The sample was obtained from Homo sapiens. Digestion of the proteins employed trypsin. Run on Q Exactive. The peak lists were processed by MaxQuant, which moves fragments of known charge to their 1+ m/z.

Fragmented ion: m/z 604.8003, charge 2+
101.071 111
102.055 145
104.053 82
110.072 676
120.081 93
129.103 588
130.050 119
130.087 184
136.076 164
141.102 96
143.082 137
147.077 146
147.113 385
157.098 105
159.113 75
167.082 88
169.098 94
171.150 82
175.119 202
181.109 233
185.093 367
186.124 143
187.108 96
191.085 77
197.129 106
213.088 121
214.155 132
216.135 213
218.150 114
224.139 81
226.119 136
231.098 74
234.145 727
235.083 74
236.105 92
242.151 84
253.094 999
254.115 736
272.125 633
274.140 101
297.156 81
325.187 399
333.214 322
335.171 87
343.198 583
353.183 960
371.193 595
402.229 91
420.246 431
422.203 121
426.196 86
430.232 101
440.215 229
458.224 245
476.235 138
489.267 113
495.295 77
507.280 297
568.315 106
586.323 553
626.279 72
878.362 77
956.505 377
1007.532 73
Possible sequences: {"HDPQAEEALAK": "99%"}
Mods: none; Precursor mass error: +2.3 ppm; Protein's organism: Homo sapiens; Precursor neutral mass: 1207.586 Da
Fragment assignments:
101.071,Imm-Q
102.055,Imm-E
110.072,Imm-H
129.103,y1-18
130.087,y1-17
147.113,y1
218.150,y2
235.083,b2-18
253.094,b2
430.232,y8(2+)
878.362,b8
956.505,y9